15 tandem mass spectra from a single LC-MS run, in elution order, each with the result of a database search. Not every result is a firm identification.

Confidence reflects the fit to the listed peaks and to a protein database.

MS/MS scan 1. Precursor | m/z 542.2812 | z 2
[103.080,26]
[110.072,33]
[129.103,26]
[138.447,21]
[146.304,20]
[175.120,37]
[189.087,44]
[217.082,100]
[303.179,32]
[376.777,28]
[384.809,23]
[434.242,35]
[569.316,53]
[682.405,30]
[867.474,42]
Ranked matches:
1. SEANIKHER 0.99
Modifications: none; Elemental formula: C44H74N16O16; Bond coverage: 4 of 8
Fragment assignments: {"217.082": "b2", "569.316": "y4", "189.087": "a2", "867.474": "y7", "175.120": "y1", "434.242": "y7^2+", "110.072": "immonium H", "682.405": "y5"}

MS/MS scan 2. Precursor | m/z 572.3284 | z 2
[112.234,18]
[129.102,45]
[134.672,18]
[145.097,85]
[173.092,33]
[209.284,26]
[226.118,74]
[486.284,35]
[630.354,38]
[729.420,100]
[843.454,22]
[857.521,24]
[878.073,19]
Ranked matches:
1. TANKVTRPEK 0.90
Modifications: none; Elemental formula: C48H86N16O16; Bond coverage: 4 of 9
Fragment assignments: {"729.420": "y6", "145.097": "a2", "129.102": "y1-18", "630.354": "y5", "486.284": "y8^2+", "173.092": "b2", "857.521": "y7"}

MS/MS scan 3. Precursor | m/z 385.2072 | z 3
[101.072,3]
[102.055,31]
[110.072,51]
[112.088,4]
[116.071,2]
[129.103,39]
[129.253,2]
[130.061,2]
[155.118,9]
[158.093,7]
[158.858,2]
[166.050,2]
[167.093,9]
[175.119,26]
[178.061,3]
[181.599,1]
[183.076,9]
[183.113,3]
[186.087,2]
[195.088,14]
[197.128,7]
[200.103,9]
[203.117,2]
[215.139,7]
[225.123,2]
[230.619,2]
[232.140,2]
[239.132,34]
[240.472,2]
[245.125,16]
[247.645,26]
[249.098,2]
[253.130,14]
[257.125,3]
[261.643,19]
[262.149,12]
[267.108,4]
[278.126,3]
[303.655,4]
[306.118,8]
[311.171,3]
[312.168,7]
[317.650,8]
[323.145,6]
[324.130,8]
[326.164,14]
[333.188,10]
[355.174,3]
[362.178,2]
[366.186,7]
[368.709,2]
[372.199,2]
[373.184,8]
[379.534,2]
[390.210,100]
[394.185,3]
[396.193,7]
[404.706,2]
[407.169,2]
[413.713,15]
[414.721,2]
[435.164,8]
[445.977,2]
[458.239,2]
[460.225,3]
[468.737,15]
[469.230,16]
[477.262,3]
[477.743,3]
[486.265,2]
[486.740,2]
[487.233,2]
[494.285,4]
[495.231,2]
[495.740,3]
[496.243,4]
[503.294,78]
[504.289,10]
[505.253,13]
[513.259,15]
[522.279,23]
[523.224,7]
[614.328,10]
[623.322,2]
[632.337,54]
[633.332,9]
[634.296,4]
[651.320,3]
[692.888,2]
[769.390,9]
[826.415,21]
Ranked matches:
1. KAQGHELGASR 0.99
Modifications: none; Elemental formula: C47H80N18O16; Bond coverage: 10 of 10
Fragment assignments: {"390.210": "y4", "503.294": "y5", "632.337": "y6", "110.072": "immonium H", "102.055": "immonium E", "175.119": "y1", "522.279": "b5", "826.415": "y8", "261.643": "b5^2+", "245.125": "y2-17", "469.230": "y9-17^2+", "468.737": "y9-18^2+", "513.259": "y10^2+", "413.713": "y8^2+", "326.164": "b6^2+", "253.130": "b5-17^2+", "195.088": "internal-GH", "505.253": "b5-17", "262.149": "y2", "614.328": "y6-18", "333.188": "y3", "167.093": "internal-GH-28", "200.103": "internal-AQ", "769.390": "y7", "306.118": "internal-GHE-18", "373.184": "y4-17", "324.130": "internal-GHE", "317.650": "b6-17^2+", "158.093": "y1-17", "323.145": "internal-QGH", "267.108": "internal-HE", "112.088": "immonium R-17", "634.296": "b6-17", "494.285": "a5", "651.320": "b6", "257.125": "internal-AQG", "394.185": "internal-AQGH", "183.113": "b2-17", "477.743": "y9^2+", "101.072": "immonium Q", "311.171": "b3-17", "372.199": "y4-18", "186.087": "internal-QG", "379.534": "precursor-17^3+", "404.706": "y8-18^2+", "486.265": "y5-17", "249.098": "internal-HE-18", "623.322": "a6"}

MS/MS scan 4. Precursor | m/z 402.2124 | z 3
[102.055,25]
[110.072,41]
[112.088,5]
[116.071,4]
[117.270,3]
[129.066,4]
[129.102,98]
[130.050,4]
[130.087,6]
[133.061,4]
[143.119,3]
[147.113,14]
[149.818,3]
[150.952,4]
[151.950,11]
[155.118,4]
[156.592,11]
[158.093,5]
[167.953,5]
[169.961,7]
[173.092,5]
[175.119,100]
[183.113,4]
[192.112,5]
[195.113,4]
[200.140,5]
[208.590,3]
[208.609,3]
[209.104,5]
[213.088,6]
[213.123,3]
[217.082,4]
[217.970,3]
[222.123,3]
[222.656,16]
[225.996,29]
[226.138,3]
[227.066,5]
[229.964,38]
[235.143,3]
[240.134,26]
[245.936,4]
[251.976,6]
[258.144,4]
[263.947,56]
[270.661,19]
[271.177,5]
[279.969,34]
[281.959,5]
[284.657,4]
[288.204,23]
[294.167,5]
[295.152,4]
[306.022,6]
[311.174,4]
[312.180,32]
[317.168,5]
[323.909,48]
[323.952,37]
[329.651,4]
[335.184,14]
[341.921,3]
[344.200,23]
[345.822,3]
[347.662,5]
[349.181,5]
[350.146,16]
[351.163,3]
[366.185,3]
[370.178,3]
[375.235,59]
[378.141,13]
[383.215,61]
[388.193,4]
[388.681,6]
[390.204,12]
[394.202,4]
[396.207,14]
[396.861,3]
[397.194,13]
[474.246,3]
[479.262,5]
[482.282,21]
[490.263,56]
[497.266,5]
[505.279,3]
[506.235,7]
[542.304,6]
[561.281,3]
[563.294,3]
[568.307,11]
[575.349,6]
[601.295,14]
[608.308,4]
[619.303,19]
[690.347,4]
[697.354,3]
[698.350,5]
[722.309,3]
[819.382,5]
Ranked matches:
1. EKKEAEDSLR 0.99
Modifications: none; Elemental formula: C49H85N15O20; Bond coverage: 8 of 9
Fragment assignments: {"175.119": "y1", "375.235": "y3", "490.263": "y4", "240.134": "b2-18", "102.055": "a1", "288.204": "y2", "619.303": "y5", "396.207": "precursor-18^3+", "601.295": "y5-18", "568.307": "b5-18", "497.266": "b4-18", "349.181": "b6-18^2+", "271.177": "y2-17", "112.088": "immonium R-17", "158.093": "y1-17", "819.382": "y7", "258.144": "b2", "690.347": "y6", "284.657": "b5-18^2+", "474.246": "y8^2+", "697.354": "b6-18"}

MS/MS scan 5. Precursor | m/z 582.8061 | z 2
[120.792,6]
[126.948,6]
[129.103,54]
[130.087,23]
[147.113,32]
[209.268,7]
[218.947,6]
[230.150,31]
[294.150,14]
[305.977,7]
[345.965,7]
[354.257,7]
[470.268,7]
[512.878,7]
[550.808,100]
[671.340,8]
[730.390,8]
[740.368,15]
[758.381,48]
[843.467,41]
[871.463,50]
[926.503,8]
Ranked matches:
1. RALENSSLM[+15.9949]K 0.99
Modifications: oxidation on M9; Elemental formula: C47H85N15O17S; Bond coverage: 5 of 9
Fragment assignments: {"550.808": "precursor-64^2+", "129.103": "y1-18", "871.463": "b8", "758.381": "b7", "843.467": "a8", "147.113": "y1", "230.150": "y2-64", "130.087": "y1-17", "740.368": "b7-18", "294.150": "y2", "671.340": "b6", "470.268": "b4"}

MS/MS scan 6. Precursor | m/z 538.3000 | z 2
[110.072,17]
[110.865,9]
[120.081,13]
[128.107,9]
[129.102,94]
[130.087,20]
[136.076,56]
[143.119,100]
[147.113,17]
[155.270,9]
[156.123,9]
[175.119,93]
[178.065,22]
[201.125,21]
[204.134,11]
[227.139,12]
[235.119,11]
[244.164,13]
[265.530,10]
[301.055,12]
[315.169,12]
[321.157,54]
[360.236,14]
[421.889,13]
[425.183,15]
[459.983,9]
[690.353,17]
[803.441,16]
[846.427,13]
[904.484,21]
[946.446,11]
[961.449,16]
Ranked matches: unassigned

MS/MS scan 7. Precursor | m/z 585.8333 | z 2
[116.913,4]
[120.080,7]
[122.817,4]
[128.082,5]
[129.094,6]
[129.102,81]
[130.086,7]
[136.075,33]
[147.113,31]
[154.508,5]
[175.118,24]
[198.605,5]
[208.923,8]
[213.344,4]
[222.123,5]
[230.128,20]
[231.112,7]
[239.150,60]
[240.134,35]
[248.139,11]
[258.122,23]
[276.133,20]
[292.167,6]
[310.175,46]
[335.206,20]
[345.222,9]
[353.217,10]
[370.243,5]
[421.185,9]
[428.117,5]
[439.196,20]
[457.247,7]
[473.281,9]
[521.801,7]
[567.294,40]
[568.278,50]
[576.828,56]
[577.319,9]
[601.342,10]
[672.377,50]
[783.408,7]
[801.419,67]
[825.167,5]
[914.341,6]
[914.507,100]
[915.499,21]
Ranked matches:
1. QKLEAQQGLR 0.99
Modifications: none; Elemental formula: C49H87N17O16; Bond coverage: 8 of 9
Fragment assignments: {"914.507": "y8", "801.419": "y7", "239.150": "b2-18", "576.828": "precursor-18^2+", "672.377": "y6", "240.134": "b2-17", "175.118": "y1", "601.342": "y5", "353.217": "b3-17", "577.319": "precursor-17^2+", "473.281": "y4", "345.222": "y3", "783.408": "y7-18", "521.801": "y9^2+", "370.243": "b3"}

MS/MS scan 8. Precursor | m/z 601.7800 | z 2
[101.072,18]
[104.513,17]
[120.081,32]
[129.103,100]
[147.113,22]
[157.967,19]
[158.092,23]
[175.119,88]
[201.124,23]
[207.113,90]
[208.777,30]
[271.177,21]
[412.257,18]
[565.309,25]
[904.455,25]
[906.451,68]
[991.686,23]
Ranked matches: none found

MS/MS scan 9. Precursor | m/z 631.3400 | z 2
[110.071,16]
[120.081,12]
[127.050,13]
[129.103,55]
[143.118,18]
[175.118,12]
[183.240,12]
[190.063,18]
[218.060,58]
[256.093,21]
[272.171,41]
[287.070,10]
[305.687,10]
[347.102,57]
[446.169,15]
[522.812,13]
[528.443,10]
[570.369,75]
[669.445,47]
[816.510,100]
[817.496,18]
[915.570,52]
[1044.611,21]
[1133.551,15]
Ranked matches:
1. GC[+57.0215]EVFVGKIPR 0.99
Modifications: carbamidomethylation on C2; Elemental formula: C56H92N16O15S; Bond coverage: 7 of 10
Fragment assignments: {"816.510": "y7", "570.369": "y5", "218.060": "b2", "347.102": "b3", "915.570": "y8", "669.445": "y6", "272.171": "y2", "1044.611": "y9", "190.063": "a2", "446.169": "b4", "522.812": "y9^2+", "175.118": "y1", "120.081": "immonium F"}

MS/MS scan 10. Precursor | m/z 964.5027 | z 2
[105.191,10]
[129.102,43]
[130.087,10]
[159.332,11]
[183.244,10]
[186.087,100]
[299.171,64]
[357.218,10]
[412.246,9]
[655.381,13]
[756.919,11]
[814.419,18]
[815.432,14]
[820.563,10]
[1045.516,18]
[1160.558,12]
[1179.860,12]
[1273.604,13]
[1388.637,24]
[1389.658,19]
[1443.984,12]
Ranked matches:
1. GQIIKDIDSGSPAEEAGLK 0.90
Modifications: none; Elemental formula: C82H138N22O31; Bond coverage: 7 of 18
Fragment assignments: {"186.087": "b2", "299.171": "b3", "129.102": "y1-18", "1388.637": "y14", "814.419": "y8", "1045.516": "y11", "815.432": "y16^2+", "1273.604": "y13", "655.381": "b6", "1160.558": "y12", "130.087": "y1-17"}

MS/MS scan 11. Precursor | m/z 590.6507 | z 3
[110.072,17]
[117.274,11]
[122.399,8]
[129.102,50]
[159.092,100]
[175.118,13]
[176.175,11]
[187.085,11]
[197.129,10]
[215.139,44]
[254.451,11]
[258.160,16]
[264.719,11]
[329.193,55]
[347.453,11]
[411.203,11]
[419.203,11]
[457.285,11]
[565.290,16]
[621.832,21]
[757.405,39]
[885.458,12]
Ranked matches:
1. ELWVIDEKNWKPGR 0.90
Modifications: none; Elemental formula: C82H124N22O22; Bond coverage: 6 of 13
Fragment assignments: {"159.092": "immonium W", "329.193": "y3", "215.139": "a2", "757.405": "y6", "621.832": "y10^2+", "565.290": "y9^2+", "175.118": "y1", "457.285": "y4", "411.203": "b3-18"}

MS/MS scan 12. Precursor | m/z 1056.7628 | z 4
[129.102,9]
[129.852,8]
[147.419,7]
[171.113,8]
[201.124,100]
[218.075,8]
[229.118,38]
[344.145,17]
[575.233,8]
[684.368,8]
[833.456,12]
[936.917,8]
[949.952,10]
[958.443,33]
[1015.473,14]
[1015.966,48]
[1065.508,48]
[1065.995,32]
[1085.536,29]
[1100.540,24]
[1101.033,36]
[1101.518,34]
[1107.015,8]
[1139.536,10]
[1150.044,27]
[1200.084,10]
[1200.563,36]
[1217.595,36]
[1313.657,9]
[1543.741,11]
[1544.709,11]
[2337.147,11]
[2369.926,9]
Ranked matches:
1. DIDSGSPAEEAGLKNNDLVVAVNGESVETLDHDSVVEMIR 0.90
Modifications: none; Elemental formula: C176H287N49O69S; Bond coverage: 12 of 39
Fragment assignments: {"201.124": "a2", "229.118": "b2", "1200.563": "y10", "1101.033": "y20^2+ isotope", "958.443": "y17^2+", "1085.536": "y9", "1150.044": "y21^2+", "1100.540": "y20^2+", "344.145": "b3", "1015.473": "y18^2+", "833.456": "y7", "1543.741": "y13", "949.952": "y17-17^2+", "1313.657": "y11", "575.233": "b6", "171.113": "internal-GL"}

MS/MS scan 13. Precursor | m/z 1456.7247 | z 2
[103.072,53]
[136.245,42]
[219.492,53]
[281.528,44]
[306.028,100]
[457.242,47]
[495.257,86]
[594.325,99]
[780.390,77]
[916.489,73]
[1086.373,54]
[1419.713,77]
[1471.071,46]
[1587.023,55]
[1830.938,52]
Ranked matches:
1. ASNTAEVFFDGVRVPSENVLGEVGSGFK 0.60
Fragment assignments: {"594.325": "y6", "495.257": "y5", "780.390": "y8", "1419.713": "y14"}

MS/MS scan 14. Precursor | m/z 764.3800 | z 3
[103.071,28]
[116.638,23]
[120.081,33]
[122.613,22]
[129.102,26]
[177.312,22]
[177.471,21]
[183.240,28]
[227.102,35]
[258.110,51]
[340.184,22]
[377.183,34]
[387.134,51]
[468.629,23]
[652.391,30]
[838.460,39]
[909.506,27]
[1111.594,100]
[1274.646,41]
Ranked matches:
1. AADFLC[+57.0215]PELYTTAWAHVAVR 0.90
Modifications: carbamidomethylation on C6; Elemental formula: C105H155N27O29S; Bond coverage: 6 of 19
Fragment assignments: {"1111.594": "y10", "387.134": "internal-C[+57.0215]PE", "258.110": "b3", "1274.646": "y11", "838.460": "y7", "227.102": "internal-PE", "120.081": "immonium F", "652.391": "y6", "909.506": "y8", "340.184": "internal-PEL"}

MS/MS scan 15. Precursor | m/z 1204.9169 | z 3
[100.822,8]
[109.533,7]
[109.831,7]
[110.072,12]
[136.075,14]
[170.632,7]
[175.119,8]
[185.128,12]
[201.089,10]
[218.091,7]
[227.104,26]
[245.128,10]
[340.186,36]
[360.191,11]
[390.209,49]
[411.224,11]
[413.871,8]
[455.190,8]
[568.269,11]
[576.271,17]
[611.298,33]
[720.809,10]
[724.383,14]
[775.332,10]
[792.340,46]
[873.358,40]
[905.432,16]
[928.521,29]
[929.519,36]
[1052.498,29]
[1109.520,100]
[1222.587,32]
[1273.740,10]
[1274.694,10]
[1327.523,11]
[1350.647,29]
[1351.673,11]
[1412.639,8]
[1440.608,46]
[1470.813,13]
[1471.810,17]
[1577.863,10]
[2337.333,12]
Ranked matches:
1. HLSC[+57.0215]DLM[+15.9949]PNENIPELAAELVQLGFISEADQSR 0.90
Modifications: carbamidomethylation on C4 and oxidation on M7; Elemental formula: C154H246N42O54S2; Bond coverage: 12 of 31
Fragment assignments: {"1109.520": "y10", "390.209": "y3", "1440.608": "b12", "792.340": "y7", "873.358": "b7", "340.186": "internal-IPE", "611.298": "internal-PELAAE", "1222.587": "y11", "1350.647": "y12", "1052.498": "y9", "227.104": "internal-PE", "576.271": "y5", "905.432": "y8", "185.128": "internal-LA", "110.072": "immonium H", "411.224": "internal-PELA", "1327.523": "b11", "568.269": "internal-PNENI", "245.128": "y2-17", "720.809": "b12^2+", "775.332": "y7-17", "175.119": "y1", "455.190": "internal-PNEN"}

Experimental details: Source organism: Homo sapiens. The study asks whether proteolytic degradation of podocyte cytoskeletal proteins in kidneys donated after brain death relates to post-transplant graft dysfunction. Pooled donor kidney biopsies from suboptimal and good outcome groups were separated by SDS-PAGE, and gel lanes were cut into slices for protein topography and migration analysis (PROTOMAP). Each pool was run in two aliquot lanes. Sample details: run type: fraction series; material: kidney cortex biopsy, pooled; fraction: gel slice 11. The digest was prepared with trypsin. Measured on Q Exactive HF.